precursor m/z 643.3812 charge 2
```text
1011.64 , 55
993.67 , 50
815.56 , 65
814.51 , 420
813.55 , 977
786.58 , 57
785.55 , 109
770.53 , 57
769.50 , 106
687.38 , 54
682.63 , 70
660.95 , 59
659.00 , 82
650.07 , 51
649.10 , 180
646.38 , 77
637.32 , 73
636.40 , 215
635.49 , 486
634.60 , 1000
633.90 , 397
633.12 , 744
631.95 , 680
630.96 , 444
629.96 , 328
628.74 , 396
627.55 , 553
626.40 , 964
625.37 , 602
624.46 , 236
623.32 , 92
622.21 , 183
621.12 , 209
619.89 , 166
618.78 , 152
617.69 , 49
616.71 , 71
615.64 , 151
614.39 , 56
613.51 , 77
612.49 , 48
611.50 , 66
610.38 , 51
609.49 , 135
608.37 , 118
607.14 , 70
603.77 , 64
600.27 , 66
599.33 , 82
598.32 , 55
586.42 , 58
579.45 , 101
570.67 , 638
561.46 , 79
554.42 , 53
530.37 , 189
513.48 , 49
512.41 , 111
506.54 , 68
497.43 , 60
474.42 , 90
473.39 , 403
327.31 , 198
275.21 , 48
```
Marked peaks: no ion series assigned
First choice: no confident match
Precursor neutral mass: 1284.748 Da

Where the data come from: Sample origin: Homo sapiens. Experimental condition: strain: MCF-10A; material: cells, GFP-CELF1 immunoprecipitate gel band; genotype: overexpression of GFP-tagged wild-type CELF1; extract: chymotrypsin digest. Proteins were subjected to digestion with chymotrypsin. Tandem mass spectra were obtained on Orbitrap Fusion Lumos by means of CID fragmentation. The fragment scans are low resolution (about ±0.5 m/z).